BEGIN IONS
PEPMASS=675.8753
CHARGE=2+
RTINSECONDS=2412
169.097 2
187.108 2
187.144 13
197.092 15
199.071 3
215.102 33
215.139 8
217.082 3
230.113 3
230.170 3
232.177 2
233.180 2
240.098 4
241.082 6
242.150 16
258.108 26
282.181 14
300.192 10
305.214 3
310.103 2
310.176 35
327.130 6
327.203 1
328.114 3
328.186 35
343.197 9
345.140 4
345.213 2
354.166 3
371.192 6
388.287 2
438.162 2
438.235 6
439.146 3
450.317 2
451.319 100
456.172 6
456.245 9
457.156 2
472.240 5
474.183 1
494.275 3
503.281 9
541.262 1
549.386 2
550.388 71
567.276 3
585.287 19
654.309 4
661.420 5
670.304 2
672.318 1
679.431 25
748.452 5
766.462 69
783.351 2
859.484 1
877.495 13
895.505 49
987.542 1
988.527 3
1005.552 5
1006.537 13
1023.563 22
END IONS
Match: (ac)-ATLQESEVK(tmtpro)
Conf.: 99%
Elemental formula: C52[13C]7H100N12[15N]2O21 | Precursor error: -0.2 ppm | Explained intensity: 91% | Source protein: Lysine--tRNA ligase (Kars1, Q99MN1) | Taxon: Mus musculus | Neutral mass: 1349.736 Da | Stretches of unproven order: A1-T2
What each peak is: 451.319 y1 | 550.388 y2 | 679.431 y3 | 766.462 y4 | 895.505 y5 | 1023.563 y6 | 215.102 b2 | 328.186 b3 | 456.245 b4 | 585.287 b5 | 672.318 b6 | 661.420 y3-H2O | 748.452 y4-H2O | 877.495 y5-H2O | 1005.552 y6-H2O | 1006.537 y6-NH3 | 503.281 y6-H2O++ | 197.092 b2-H2O | 310.176 b3-H2O | 438.235 b4-H2O | 567.276 b5-H2O | 654.309 b6-H2O | 783.351 b7-H2O | 187.108 a2 | 300.192 a3 | 187.144 internal-TL-CO | 199.071 internal-ES-H2O | 215.139 internal-TL | 217.082 internal-ES | 230.113 internal-QE-CO | 240.098 internal-QE-H2O | 242.150 internal-LQ | 258.108 internal-QE | 327.130 internal-QES-H2O | 343.197 internal-TLQ | 345.140 internal-QES | 371.192 internal-LQE | 472.240 internal-TLQE | 474.183 internal-QESE | 305.214 cleaved tag

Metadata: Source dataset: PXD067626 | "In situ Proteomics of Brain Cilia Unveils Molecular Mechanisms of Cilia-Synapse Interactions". Derived from Mus musculus. The sample: extract: streptavidin-enriched biotinylated proteins; fraction: fraction 1. Digestion protease: trypsin. The fragmentation method was HCD.